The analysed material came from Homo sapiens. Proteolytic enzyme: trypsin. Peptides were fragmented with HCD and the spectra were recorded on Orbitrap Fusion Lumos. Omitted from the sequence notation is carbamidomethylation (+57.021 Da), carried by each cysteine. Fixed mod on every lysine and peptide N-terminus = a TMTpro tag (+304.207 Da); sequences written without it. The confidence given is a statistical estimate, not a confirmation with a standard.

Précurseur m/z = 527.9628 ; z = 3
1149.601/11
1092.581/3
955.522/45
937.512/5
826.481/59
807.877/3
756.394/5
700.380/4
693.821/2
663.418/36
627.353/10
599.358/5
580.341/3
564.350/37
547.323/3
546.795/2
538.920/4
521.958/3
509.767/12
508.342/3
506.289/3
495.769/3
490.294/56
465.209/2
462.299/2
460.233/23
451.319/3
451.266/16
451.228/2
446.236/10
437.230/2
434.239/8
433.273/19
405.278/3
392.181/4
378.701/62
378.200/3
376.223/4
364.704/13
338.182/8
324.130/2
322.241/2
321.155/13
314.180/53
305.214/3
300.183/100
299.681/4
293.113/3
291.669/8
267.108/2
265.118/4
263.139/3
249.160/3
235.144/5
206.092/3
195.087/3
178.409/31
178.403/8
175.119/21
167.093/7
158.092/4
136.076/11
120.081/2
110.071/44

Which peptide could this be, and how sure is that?
QGHEYVILYR
Est. probability: 99%

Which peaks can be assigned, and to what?
- imm(H), 110.071
- imm(Y), 136.076
- y1-NH3, 158.092
- int. GH-CO, 167.093
- y1, 175.119
- int. GH, 195.087
- int. YV-CO, 235.144
- int. YV, 263.139
- int. EY-CO, 265.118
- int. HE, 267.108
- int. EY, 293.113
- intact tag, 305.214
- b3^2, 314.180
- y2-NH3, 321.155
- int. GHE, 324.130
- y2, 338.182
- int. YVI, 376.223
- b4^2, 378.701
- int. EYV, 392.181
- a1, 405.278
- b1, 433.273
- y3-NH3, 434.239
- b5-H2O^2, 451.228
- y3, 451.266
- b5^2, 460.233
- a2, 462.299
- b2, 490.294
- b6^2, 509.767
- precursor-H2O^3, 521.958
- y8^2, 546.795
- y4-NH3, 547.323
- y4, 564.350
- a3, 599.358
- b3, 627.353
- y5, 663.418
- b4, 756.394
- y6, 826.481
- y7-H2O, 937.512
- y7, 955.522
- y8, 1092.581
- y9, 1149.601

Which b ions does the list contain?
b1, b2, b3, b4, b5 and b6.